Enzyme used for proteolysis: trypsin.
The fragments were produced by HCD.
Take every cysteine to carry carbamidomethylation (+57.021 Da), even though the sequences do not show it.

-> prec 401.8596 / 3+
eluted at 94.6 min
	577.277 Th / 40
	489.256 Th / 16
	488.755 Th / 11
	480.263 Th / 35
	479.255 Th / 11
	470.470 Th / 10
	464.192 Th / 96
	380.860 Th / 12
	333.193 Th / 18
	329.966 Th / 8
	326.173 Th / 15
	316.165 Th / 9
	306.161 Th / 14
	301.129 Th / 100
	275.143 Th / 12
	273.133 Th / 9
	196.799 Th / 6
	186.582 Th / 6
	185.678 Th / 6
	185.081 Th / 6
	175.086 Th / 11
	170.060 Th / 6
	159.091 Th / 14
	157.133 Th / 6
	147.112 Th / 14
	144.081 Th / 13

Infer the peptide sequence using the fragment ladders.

A precursor at m/z 401.8596 with charge 3+ means a neutral mass of 1202.557 Da.

The y series goes from the C-terminus, and its starting value is water plus a proton (19.018):
y1 147.112: +128.094 = K
y2 333.193: +186.081 = W
y3 480.263: +147.070 = F
Gap between the last y ion and the whole peptide (MH+): 723.30 = an open gap

From a start of one proton (1.007), the b ions read from the N-terminal end:
b2 301.129: +300.122 = maybe H + Y, or N + W; order not shown
b3 464.192: +163.063 = Y
b4 577.277: +113.085 = L/I

Joining the ladders at b 577.277 and y 480.263: 147.03 = M(+15.99)

Putting the steps together: <300.122>YLM[Oxidation]FWK. This is not a full sequence. Leu and Ile weigh the same, so both are written L.

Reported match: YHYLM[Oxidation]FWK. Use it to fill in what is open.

- YH: calculated 300.122, observed 300.122
The whole peptide comes to 1202.558 Da, against 1202.557 measured.

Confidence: very strong, 99%
Annotation:
y1	147.112
imm W	159.091
a2	273.133
b2	301.129
y2-NH3	316.165
y2	333.193
b3	464.192
y3	480.263
b4	577.277